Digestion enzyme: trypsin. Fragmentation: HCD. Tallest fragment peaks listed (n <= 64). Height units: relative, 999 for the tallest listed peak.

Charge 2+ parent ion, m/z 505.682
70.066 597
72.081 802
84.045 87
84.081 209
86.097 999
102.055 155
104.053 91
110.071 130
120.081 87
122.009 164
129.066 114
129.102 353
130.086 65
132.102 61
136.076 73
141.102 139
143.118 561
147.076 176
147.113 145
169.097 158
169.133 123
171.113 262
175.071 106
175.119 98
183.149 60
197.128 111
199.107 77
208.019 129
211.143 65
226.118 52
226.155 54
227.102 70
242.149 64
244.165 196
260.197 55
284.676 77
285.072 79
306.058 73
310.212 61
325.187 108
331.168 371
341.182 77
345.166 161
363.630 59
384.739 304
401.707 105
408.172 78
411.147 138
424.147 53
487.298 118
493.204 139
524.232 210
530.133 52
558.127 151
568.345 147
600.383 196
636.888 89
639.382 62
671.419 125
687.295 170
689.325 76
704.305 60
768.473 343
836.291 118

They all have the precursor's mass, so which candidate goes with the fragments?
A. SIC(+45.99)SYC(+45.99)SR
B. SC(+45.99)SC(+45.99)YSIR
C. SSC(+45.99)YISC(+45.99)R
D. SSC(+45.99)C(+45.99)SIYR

Option C. The matched b and y ions number 2 for A, 2 for B, 6 for C and 4 for D.

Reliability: 99%
Peaks accounted for: 86.097 immonium L/I, 136.076 immonium Y, 147.076 a2, 175.071 b2, 175.119 y1, 306.058 b3-H2O, 411.147 y3, 524.232 y4, 687.295 y5, 836.291 y6
Another precursor seems to contribute: GALPALALQR (2+, m/z 505.31): 129.066 b2, 242.149 b3, 487.298 y4, 600.383 y5, 671.419 y6, 768.473 y7